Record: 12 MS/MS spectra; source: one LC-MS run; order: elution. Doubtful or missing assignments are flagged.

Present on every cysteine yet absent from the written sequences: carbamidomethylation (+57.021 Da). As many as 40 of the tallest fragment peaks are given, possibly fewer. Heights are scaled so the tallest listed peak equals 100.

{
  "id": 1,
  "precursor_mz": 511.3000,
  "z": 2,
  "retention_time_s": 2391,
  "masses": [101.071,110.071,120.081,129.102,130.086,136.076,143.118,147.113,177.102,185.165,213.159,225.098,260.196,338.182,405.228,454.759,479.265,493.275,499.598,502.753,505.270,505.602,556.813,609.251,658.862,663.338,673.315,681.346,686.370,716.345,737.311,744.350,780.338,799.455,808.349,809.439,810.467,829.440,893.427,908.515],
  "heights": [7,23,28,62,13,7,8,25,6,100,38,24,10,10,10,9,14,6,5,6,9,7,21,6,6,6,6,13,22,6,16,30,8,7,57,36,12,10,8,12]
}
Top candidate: IVKEYELK (secure)
Precursor mass error: -0.1 ppm
Intensity explained: 48%
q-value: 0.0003
Peak labels: 147.113 is y1, 260.196 is y2, 681.346 is y5, 809.439 is y6, 405.228 is y6 2+, 908.515 is y7, 454.759 is y7 2+, 213.159 is b2, 129.102 is y1-H2O, 130.086 is y1-NH3, 663.338 is y5-H2O, 185.165 is a2, 136.076 is imm Y

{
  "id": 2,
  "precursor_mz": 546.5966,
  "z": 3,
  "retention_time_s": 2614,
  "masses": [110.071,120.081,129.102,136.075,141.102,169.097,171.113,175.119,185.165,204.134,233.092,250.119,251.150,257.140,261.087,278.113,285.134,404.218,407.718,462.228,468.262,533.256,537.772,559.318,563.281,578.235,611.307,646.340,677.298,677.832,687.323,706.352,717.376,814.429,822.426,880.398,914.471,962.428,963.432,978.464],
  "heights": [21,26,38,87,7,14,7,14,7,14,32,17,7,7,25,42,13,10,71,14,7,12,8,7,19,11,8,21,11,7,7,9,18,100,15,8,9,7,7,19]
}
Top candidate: FKDVNGDGEITTADR (probable)
Precursor mass error: -0.8 ppm
Intensity explained: 11%
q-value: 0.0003
Peak labels: 175.119 is y1, 462.228 is y4, 563.281 is y5, 962.428 is b9, 120.081 is imm F, 963.432 is b9 M+1
Looks chimeric with: YNPALEAEGK (2+), giving 204.134 is y2, 278.113 is b2, 533.256 is y5, 646.340 is y6, 717.376 is y7, 814.429 is y8

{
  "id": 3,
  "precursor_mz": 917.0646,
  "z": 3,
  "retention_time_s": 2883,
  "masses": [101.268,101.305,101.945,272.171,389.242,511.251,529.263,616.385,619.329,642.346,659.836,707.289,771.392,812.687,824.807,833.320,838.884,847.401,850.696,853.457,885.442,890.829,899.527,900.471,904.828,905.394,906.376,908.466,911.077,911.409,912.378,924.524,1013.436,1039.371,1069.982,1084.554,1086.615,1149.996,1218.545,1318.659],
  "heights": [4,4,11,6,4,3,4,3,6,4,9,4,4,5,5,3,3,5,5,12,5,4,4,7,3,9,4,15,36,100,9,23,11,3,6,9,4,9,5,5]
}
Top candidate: QANHCIGCDQCSPHCPQSINIPR (probable)
Precursor mass error: -0.6 ppm
Intensity explained: 30%
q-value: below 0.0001
Peak labels: 272.171 is y2, 924.524 is y8, 1084.554 is y9, 1318.659 is y11, 659.836 is y11 2+, 847.401 is y14 2+, 1013.436 is y17 2+, 1069.982 is y18 2+, 1149.996 is y19 2+, 812.687 is y20 3+, 850.696 is y21 3+, 833.320 is b14 2+, 838.884 is y14-NH3 2+, 707.289 is b6-NH3, 1039.371 is b9-NH3, 824.807 is b14-NH3 2+, 904.828 is b15-NH3 2+

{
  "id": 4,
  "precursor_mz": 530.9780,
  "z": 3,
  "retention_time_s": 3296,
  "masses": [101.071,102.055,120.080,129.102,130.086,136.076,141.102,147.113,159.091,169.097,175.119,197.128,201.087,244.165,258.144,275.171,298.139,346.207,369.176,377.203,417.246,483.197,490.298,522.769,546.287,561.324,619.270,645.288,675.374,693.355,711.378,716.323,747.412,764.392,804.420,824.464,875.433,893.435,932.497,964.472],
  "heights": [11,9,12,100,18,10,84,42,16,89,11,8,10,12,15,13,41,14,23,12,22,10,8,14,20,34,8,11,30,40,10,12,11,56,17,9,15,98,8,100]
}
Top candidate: KLPSEVLLHNEAIK (probable)
Precursor mass error: -1.2 ppm
Intensity explained: 24%
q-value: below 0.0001
Peak labels: 147.113 is y1, 711.378 is y6, 824.464 is y7, 675.374 is y12 2+, 129.102 is y1-H2O, 130.086 is y1-NH3, 693.355 is y6-H2O, 102.055 is imm E

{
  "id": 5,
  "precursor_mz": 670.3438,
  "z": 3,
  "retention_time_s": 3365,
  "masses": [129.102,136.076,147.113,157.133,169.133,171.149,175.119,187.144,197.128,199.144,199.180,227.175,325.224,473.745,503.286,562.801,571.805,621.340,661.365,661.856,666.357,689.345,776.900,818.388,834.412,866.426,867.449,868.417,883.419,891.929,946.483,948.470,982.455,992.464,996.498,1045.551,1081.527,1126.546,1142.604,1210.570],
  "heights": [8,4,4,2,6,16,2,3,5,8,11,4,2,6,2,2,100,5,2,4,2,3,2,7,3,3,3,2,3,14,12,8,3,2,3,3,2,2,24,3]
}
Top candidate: ILDDTLKEVNSDYEAKR (secure)
Precursor mass error: -0.9 ppm
Intensity explained: 25%
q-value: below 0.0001
Peak labels: 175.119 is y1, 503.286 is y4, 666.357 is y5, 868.417 is y7, 982.455 is y8, 1081.527 is y9, 1210.570 is y10, 776.900 is y13 2+, 834.412 is y14 2+, 891.929 is y15 2+, 948.470 is y16 2+, 227.175 is b2, 818.388 is b14 2+, 883.419 is y15-NH3 2+, 562.801 is b10-NH3 2+, 199.180 is a2, 136.076 is imm Y

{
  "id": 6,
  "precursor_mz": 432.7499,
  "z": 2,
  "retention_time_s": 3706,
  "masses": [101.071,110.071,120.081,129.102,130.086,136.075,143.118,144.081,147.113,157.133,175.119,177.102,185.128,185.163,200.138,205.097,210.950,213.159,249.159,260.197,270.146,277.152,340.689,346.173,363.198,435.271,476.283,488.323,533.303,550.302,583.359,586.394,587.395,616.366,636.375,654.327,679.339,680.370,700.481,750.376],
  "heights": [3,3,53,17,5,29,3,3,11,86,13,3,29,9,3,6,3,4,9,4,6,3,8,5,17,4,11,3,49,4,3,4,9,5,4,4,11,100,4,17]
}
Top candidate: AIFGISTR (secure)
Precursor mass error: -1.4 ppm
Intensity explained: 67%
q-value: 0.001
Peak labels: 175.119 is y1, 363.198 is y3, 476.283 is y4, 533.303 is y5, 680.370 is y6, 340.689 is y6 2+, 185.128 is b2, 346.173 is y3-NH3, 157.133 is a2, 177.102 is int FG-CO, 205.097 is int FG, 120.081 is imm F

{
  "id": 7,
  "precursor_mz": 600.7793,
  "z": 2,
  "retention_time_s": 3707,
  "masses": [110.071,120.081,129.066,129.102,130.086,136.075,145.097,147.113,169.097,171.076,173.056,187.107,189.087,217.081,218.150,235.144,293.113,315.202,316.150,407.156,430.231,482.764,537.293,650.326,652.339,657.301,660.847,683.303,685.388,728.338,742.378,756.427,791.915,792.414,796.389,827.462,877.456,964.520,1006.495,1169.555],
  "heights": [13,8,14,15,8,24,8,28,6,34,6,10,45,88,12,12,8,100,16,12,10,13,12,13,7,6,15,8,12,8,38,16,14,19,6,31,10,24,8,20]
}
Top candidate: GAFEIYDTER (probable)
Precursor mass error: -1.5 ppm
Intensity explained: 8%
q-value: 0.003
Peak labels: 683.303 is y5, 796.389 is y6, 129.066 is b2, 120.081 is imm F, 136.075 is imm Y
Looks chimeric with: TDVYENLHAAGVVDPAK (3+), giving 147.113 is y1, 217.081 is b2, 218.150 is y2, 315.202 is y3, 316.150 is b3, 430.231 is y4, 685.388 is y7, 756.427 is y8, 827.462 is y9, 964.520 is y10

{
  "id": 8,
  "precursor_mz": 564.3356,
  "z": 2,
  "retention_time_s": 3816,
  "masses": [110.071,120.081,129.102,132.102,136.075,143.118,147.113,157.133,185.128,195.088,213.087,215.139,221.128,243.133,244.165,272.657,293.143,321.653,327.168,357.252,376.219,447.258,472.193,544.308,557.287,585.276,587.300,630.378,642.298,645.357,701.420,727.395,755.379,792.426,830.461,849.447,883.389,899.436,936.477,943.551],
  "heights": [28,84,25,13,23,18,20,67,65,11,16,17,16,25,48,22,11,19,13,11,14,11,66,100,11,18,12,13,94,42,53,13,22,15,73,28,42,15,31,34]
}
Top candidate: ALIEATTALPK (secure)
Precursor mass error: -2.8 ppm
Intensity explained: 32%
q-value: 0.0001
Peak labels: 147.113 is y1, 244.165 is y2, 357.252 is y3, 630.378 is y6, 701.420 is y7, 830.461 is y8, 943.551 is y9, 185.128 is b2, 129.102 is y1-H2O, 157.133 is a2
Looks chimeric with: HGYNIGLSGFTPAGTAK (3+), giving 195.088 is b2, 376.219 is y4, 447.258 is y5, 472.193 is b4, 544.308 is y6, 585.276 is b5, 642.298 is b6, 645.357 is y7, 755.379 is b7, 792.426 is y8, 849.447 is y9, 899.436 is b9, 936.477 is y10

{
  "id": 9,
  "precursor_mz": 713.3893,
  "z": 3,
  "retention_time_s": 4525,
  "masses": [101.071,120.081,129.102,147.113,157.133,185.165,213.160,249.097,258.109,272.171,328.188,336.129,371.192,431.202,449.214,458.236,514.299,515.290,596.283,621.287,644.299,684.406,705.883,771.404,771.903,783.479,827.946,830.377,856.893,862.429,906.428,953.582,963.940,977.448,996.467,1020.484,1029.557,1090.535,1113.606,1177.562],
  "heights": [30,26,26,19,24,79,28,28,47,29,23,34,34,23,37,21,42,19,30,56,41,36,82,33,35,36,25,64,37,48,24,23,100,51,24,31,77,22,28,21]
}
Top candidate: AGEIIIMPANVPHALHAVER (probable)
Precursor mass error: -0.3 ppm
Intensity explained: 24%
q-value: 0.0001
Peak labels: 1029.557 is y9, 705.883 is y13 2+, 771.404 is y14 2+, 827.946 is y15 2+, 258.109 is b3, 371.192 is b4, 101.071 is a2, 771.903 is y14 2+ M+1
Looks chimeric with: ALQCGIVGLPNVGK (2+), giving 147.113 is y1, 514.299 is y5, 684.406 is y7, 953.582 is y10, 1113.606 is y11

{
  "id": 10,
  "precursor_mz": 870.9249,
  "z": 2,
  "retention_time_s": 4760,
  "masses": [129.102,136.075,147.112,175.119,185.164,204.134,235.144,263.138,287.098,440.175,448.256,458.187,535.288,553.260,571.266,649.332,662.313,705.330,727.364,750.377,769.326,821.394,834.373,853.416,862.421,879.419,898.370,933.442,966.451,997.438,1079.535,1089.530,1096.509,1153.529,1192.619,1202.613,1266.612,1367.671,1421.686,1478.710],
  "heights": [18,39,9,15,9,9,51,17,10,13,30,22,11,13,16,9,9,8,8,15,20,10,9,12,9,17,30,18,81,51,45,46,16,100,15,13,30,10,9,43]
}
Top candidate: VYGGGDLLSETNSPFGK (secure)
Precursor mass error: -0.8 ppm
Intensity explained: 50%
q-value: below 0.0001
Peak labels: 147.112 is y1, 204.134 is y2, 448.256 is y4, 535.288 is y5, 649.332 is y6, 750.377 is y7, 879.419 is y8, 966.451 is y9, 1079.535 is y10, 1192.619 is y11, 1421.686 is y14, 1478.710 is y15, 821.394 is y16 2+, 263.138 is b2, 662.313 is b7, 862.421 is b9, 129.102 is y1-H2O, 235.144 is a2, 287.098 is int GGGD, 136.075 is imm Y
Looks chimeric with: GTDTTIGVVEGM(+15.99)QFDR (2+), giving 175.119 is y1, 769.326 is y6, 898.370 is y7, 997.438 is y8, 1096.509 is y9, 1153.529 is y10, 1266.612 is y11

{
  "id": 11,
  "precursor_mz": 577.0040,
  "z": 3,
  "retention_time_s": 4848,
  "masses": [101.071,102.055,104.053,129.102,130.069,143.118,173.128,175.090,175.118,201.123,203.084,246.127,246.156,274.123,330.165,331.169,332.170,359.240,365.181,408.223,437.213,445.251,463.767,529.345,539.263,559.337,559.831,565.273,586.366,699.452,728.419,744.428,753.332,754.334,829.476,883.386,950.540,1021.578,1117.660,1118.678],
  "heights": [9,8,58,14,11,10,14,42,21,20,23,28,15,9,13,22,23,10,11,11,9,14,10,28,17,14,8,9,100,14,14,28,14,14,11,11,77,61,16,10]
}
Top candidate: AGIEQLPLKDSFVAIK (uncertain)
Peak labels: 1117.660 is y10, 559.337 is y10 2+, 744.428 is y13 2+, 829.476 is y15 2+, 129.102 is y1-H2O, 101.071 is a2, 102.055 is imm E

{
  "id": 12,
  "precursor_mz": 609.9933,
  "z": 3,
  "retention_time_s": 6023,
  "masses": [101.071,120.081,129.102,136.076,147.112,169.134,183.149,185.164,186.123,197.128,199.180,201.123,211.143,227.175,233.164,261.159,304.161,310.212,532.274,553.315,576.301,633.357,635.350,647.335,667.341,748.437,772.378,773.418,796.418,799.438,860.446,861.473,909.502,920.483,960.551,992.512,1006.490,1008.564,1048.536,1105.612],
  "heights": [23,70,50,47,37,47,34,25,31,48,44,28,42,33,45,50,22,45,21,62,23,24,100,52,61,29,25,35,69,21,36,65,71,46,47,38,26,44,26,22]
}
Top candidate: QNPVEVIGAGDIGAGVGFK (probable)
Precursor mass error: +3.0 ppm
Intensity explained: 27%
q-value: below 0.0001
Peak labels: 147.112 is y1, 635.350 is y7, 748.437 is y8, 920.483 is y10, 1048.536 is y12, 667.341 is b6, 129.102 is y1-H2O, 101.071 is a1, 120.081 is imm F

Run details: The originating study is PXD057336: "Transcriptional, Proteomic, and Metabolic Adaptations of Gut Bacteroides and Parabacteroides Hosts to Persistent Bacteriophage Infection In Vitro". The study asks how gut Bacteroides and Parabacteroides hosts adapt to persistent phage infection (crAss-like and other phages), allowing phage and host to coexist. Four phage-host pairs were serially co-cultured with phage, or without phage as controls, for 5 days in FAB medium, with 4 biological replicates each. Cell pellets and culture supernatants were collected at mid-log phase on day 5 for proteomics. Digestion of the proteins employed trypsin. Which instrument and fragmentation? Orbitrap Exploris 480 and HCD.